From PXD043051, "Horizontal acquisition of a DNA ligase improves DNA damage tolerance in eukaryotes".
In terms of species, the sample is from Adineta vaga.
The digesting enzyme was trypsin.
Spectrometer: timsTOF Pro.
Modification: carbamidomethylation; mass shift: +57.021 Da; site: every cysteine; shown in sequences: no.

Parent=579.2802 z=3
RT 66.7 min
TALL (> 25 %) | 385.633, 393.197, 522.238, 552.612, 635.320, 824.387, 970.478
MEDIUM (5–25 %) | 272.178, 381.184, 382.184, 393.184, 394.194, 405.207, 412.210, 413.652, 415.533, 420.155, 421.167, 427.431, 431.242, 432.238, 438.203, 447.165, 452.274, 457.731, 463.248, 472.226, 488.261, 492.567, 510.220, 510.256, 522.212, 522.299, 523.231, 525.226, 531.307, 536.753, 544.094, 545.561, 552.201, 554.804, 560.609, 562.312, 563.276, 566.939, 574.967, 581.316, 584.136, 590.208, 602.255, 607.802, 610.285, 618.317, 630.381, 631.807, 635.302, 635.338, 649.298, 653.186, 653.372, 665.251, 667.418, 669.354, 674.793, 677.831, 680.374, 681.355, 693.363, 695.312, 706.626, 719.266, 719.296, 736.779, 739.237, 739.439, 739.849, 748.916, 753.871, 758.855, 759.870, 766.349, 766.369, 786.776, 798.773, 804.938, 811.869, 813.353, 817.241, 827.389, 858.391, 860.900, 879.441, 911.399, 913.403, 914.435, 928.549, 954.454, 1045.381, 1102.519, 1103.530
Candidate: FPHPVTFSGMLEMSR
Probability: 90%
Alternative assignments: nothing close
Mods: none | Formula: C78H118N20O21S2 | Monoisotopic mass: 1734.8222 Da | Mass error: -2.0 ppm | Intensity explained: 21% | Bonds covered: 5 of 14 | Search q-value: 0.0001 | Measured neutral mass: 1734.819 Da | Order taken from the database: F1-H3, P4-G9, M13-R15
What each peak is: y5 = 635.320 | y4 = 522.238 | b9 = 970.478 | y3 = 393.197 | y12++ = 677.831 | b11++ = 607.802 | b3 = 382.184 | int PHPV = 431.242 | y6 = 766.349